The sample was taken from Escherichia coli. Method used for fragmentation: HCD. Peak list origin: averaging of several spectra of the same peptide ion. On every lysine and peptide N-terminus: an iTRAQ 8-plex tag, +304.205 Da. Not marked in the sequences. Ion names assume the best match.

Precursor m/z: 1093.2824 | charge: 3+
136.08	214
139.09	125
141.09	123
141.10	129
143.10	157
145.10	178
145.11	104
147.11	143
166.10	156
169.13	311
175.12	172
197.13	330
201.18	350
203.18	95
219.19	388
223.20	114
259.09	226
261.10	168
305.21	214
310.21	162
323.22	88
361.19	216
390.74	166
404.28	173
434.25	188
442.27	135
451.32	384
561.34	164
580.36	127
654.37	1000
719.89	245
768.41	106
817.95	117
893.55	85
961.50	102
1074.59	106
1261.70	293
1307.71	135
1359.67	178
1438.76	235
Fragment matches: y1 = 451.32; y2 = 580.36; y8 = 1261.70; b1 = 442.27; b5++ = 390.74; b6 = 893.55; b8++ = 561.34; b10 = 1307.71; b10++ = 654.37; b11 = 1438.76; b11++ = 719.89; b12++ = 768.41; b13++ = 817.95; PVI internal = 310.21; tag ion = 305.21
Sequence: HGPLALIDADMPVIVVAPNN[+0.9840]ELLEK
Estimated probability: 50%
Other contenders: HGPLALIDADMPVIVVAPN[+0.9840]NELLEK 40%
Positional isomers that this scan does not fully resolve.
Source protein: Glutamine--fructose-6-phosphate aminotransferase [isomerizing] (glmS, P17169); Taxon: Escherichia coli